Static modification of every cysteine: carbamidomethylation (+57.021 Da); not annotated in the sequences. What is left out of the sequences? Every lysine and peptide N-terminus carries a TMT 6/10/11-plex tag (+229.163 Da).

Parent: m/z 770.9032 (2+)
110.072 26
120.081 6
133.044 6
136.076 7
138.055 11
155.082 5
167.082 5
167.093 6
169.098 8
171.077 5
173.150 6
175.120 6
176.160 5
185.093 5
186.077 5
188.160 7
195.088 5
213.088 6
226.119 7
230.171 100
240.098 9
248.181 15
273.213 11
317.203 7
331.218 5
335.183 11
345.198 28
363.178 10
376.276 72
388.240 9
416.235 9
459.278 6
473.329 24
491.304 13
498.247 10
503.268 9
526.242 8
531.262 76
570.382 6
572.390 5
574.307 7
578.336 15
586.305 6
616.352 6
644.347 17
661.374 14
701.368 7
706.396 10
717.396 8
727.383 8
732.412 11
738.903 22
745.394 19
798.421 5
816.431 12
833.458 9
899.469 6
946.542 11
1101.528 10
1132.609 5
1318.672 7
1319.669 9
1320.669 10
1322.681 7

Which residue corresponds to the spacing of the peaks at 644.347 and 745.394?
The spacing comes out at 101.047. That corresponds to threonine (T), residue mass 101.048.

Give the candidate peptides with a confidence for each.
#1 DAN(+0.98)LTAM(+15.99)SDK, 0.99

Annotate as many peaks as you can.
{"230.171": "whole tag", "317.203": "a1", "345.198": "b1", "376.276": "y1", "388.240": "a2", "416.235": "b2", "491.304": "y2", "503.268": "a3", "531.262": "b3", "578.336": "y3", "616.352": "a4", "644.347": "b4", "661.374": "y4-CH4SO", "717.396": "a5", "727.383": "b5-H2O", "732.412": "y5-CH4SO", "738.903": "prec-CH4SO^2+", "745.394": "b5", "798.421": "b6-H2O", "816.431": "b6", "833.458": "y6-CH4SO", "899.469": "b7-CH4SO", "946.542": "y7-CH4SO", "1101.528": "b9-CH4SO", "1132.609": "y9-CH4SO"}

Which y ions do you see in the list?
y1, y2 and y3.

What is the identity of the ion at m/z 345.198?
m/z 345.198 is b1: the first residue (D), charge 1+.

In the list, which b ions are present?
b1, b2, b3, b4, b5 and b6.